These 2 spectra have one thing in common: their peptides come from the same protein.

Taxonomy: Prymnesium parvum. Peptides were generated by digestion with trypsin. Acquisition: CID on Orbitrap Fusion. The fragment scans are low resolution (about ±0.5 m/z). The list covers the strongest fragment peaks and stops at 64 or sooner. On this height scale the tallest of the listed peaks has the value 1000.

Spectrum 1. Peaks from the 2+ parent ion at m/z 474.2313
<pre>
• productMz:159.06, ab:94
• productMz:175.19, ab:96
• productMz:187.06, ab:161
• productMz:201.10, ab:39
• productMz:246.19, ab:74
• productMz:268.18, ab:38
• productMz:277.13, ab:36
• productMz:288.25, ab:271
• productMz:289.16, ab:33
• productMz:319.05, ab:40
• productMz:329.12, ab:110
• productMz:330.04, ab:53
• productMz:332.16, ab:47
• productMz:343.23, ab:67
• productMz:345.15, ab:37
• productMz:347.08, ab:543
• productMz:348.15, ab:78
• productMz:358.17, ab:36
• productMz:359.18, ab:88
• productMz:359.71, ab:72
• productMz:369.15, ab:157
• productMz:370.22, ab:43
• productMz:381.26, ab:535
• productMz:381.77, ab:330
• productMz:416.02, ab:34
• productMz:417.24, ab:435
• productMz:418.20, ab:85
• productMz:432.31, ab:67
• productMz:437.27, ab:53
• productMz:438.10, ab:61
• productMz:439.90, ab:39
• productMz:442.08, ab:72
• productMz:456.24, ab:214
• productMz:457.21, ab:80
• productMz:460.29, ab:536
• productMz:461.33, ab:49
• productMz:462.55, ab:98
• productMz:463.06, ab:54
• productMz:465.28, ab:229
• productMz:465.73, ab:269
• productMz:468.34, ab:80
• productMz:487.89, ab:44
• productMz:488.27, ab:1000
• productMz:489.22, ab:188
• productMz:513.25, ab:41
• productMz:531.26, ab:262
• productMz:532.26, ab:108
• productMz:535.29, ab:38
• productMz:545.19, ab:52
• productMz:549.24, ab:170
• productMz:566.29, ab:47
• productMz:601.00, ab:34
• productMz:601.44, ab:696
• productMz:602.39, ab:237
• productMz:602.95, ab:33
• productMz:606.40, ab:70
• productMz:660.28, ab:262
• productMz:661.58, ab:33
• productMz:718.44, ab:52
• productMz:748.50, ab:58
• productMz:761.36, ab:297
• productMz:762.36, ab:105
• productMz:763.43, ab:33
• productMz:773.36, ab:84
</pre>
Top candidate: DAC[Carbamidomethyl]LAELR
Match probability: 0.99
Assigned peaks: 159.06 is a2, 175.19 is y1, 187.06 is b2, 288.25 is y2, 319.05 is a3, 329.12 is b3-H2O, 347.08 is b3, 381.26 is y6++, 417.24 is y3, 418.20 is y3 iso1, 442.08 is b4-H2O, 460.29 is b4, 461.33 is b4 iso1, 465.28 is prec-H2O++, 488.27 is y4, 489.22 is y4 iso1, 513.25 is b5-H2O, 531.26 is b5, 532.26 is b5 iso1, 601.44 is y5, 602.39 is y5 iso1, 660.28 is b6, 761.36 is y6, 762.36 is y6 iso1, 773.36 is b7

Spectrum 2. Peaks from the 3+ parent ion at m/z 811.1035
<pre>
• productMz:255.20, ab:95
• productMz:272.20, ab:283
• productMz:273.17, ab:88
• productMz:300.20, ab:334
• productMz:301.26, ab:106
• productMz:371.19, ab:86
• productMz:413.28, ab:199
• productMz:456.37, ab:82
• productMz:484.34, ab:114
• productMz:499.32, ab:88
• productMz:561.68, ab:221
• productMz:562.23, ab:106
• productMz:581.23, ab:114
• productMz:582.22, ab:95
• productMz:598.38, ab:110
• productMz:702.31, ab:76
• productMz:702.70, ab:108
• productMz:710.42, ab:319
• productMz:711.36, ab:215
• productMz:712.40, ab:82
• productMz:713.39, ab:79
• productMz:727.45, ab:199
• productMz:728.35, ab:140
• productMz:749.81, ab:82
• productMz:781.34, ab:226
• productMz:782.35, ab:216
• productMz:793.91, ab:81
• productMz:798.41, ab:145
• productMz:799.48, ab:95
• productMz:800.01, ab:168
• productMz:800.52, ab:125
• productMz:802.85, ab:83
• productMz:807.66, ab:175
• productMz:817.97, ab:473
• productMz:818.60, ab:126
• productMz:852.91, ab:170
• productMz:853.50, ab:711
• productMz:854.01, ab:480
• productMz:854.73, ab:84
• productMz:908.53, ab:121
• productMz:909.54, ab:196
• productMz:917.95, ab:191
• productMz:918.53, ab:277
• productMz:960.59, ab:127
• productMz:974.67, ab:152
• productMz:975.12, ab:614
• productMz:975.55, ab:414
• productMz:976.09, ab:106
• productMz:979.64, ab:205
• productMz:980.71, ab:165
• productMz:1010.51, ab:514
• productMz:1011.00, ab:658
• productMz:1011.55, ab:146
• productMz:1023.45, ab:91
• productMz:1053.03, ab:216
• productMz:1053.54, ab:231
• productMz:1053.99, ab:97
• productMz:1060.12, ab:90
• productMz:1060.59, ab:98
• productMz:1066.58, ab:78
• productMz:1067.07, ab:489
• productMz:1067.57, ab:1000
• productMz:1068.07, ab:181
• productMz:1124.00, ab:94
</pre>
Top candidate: WLLANEAPLSNSGVATPLHTLAR
Match probability: 0.99
Assigned peaks: 272.20 is a2, 300.20 is b2, 413.28 is b3, 456.37 is a4, 484.34 is b4, 598.38 is b5, 710.42 is y6, 727.45 is b6, 798.41 is b7, 799.48 is b7 iso1, 908.53 is y8, 917.95 is b18++ or y18++, 974.67 is y19++, 979.64 is y9, 1010.51 is y20++, 1067.07 is y21++, 1067.57 is a10

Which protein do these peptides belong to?
TIR domain-containing protein (AB1Y20_014232, A0AB34IFM4).

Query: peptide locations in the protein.
WLLANEAPLSNSGVATPLHTLAR (57-79), DACLAELR (363-370).

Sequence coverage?
They cover 7% of the protein, 31 of its 429 residues.